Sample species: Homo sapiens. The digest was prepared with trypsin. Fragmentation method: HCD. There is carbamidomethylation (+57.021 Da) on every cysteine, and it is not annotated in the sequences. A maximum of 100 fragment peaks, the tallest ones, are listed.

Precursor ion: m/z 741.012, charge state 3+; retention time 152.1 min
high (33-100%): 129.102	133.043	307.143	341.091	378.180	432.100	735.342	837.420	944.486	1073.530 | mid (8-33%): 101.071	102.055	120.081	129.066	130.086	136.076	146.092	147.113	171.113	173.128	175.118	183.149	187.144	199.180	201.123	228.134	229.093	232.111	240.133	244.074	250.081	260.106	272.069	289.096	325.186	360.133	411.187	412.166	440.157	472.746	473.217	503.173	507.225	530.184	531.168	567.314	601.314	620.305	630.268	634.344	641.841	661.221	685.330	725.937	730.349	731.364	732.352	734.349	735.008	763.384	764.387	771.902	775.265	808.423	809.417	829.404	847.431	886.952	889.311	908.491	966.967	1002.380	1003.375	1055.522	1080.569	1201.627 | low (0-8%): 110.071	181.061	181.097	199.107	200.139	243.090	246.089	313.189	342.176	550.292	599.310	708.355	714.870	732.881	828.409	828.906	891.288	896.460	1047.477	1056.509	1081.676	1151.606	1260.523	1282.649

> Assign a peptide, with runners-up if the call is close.
QCCVMNNLKEPLNLEACK
Confidence in the match: near certain
Lower-ranked matches: n/a

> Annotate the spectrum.
101.07,a1
102.06,imm. E
129.10,y1-H2O
130.09,y1-NH3
133.04,imm. C(cam)
147.11,y1
200.14,internal NL-CO
228.13,internal NL
229.09,internal NN
232.11,internal CV-CO
246.09,internal MN
260.11,internal CV
272.07,b2-NH3
289.10,b2
307.14,y2
325.19,internal PLN
342.18,internal NNL
360.13,internal MNN
378.18,y3
432.10,b3-NH3
472.75,y8++
473.22,internal MNNL
507.23,y4
530.18,b4-H2O
531.17,b4-NH3
567.31,internal PLNLE
601.31,y10++
620.31,y5
630.27,b10-H2O++
661.22,b5-H2O
714.87,y12++
734.35,y6
735.01,prec-H2O+++
735.34,prec-NH3+++
763.38,y13-NH3++
771.90,y13++
775.27,b6-H2O
828.41,y14-H2O++
828.91,y14-NH3++
829.40,y14-NH3++ M+1
837.42,y14++
847.43,y7
886.95,y15++
889.31,b7-H2O
944.49,y8
966.97,y16++
1003.38,b8-NH3
1055.52,y9-H2O
1056.51,y9-NH3
1073.53,y9
1201.63,y10
1260.52,b10-NH3

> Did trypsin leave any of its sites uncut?
1 altogether: after K9.

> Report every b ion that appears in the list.
b2.

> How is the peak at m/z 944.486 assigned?
Identity of m/z 944.486: y8 - the last 8 residues (PLNLEACK), charge 1+.